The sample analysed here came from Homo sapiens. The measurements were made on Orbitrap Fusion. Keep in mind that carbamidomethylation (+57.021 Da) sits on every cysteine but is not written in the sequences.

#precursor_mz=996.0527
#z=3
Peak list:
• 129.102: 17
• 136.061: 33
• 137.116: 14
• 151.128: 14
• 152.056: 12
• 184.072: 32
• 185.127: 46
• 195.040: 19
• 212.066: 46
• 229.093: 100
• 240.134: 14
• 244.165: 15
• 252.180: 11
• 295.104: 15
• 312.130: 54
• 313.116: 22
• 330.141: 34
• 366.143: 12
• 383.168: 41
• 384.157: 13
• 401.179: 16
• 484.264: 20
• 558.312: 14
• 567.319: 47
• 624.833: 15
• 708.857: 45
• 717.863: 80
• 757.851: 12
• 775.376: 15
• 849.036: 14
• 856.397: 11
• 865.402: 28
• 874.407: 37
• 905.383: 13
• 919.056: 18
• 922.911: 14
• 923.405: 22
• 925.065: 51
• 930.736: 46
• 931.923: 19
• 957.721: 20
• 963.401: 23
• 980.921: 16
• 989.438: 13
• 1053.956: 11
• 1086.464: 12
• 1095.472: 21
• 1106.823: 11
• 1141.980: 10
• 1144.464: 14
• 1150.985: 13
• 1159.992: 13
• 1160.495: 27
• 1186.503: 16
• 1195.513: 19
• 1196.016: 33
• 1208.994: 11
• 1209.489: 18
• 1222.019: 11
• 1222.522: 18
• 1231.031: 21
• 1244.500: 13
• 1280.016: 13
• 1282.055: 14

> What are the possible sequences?
NNTAAET(+79.97)EDDES(+79.97)DGEDR(+10.01)GGGTSGSLR(+10.01)R(+10.01) (85%); NNTAAET(+79.97)EDDESDGEDR(+10.01)GGGTSGS(+79.97)LR(+10.01)R(+10.01) (10%)

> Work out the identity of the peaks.
b2: 229.093
y14(2+): 717.863
b3-H2O: 312.130
y11(2+): 567.319
y1: 185.127
b2-NH3: 212.066
y14-H2O(2+): 708.857
b4-H2O: 383.168
y17-H3PO4(2+): 874.407
b3: 330.141
precursor-H3PO4(3+): 963.401
y17(2+): 923.405
b3-NH3: 313.116
y10(2+): 484.264
y18-H3PO4(2+): 931.923
y22-H3PO4(2+) 13C: 1209.489
y18(2+): 980.921
b4: 401.179
y15(2+): 775.376
y12(2+): 624.833
y11-H2O(2+): 558.312
y21-H3PO4(2+): 1144.464
y23-H3PO4(2+): 1244.500
y24-H3PO4(2+): 1280.016
b4-NH3: 384.157
y19-H3PO4(2+): 989.438
y22-H3PO4(2+): 1208.994
y20-H3PO4(2+): 1053.956

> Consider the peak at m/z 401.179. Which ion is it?
The ion b4 accounts for m/z 401.179: the first 4 residues (NNTA), charge 1+.